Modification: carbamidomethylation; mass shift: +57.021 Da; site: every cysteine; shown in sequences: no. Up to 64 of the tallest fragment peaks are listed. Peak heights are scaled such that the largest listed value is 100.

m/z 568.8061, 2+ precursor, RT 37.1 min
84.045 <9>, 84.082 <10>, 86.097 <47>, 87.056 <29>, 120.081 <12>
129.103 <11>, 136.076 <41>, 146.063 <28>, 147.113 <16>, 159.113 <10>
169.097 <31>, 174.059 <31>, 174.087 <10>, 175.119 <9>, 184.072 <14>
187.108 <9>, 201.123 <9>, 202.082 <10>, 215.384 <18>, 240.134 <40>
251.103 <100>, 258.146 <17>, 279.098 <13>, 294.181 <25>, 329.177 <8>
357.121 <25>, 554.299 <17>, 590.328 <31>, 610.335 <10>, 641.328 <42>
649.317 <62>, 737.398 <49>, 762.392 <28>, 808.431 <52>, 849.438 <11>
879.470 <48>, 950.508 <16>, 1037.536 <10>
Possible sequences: {"VSAAAFTNLSR": "99%"}
Modifications: none
Calculated monoisotopic mass: 1135.5986 Da
Precursor mass error: -0.8 ppm
Share of listed intensity explained: 48%
Backbone bonds with an ion: 8 of 10
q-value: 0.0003
Neutral mass: 1135.598 Da
Identified fragments:
  175.119 y1
  590.328 y5
  737.398 y6
  808.431 y7
  879.470 y8
  950.508 y9
  1037.536 y10
  187.108 b2
  258.146 b3
  329.177 b4
  762.392 b8
  169.097 b2-H2O
  240.134 b3-H2O
  159.113 a2
  201.123 int(LS)
  86.097 imm(L/I)
  87.056 imm(N)
  120.081 imm(F)

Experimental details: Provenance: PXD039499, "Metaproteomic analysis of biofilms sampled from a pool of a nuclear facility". The sample: organism: biofilm bacterial community (Sphingomonas, Caulobacter, Acidovorax); material: biofilm scraped from pool wall; setting: storage pool for radioactive materials in a nuclear facility. The digestion used trypsin. Instrument used: Q Exactive HF.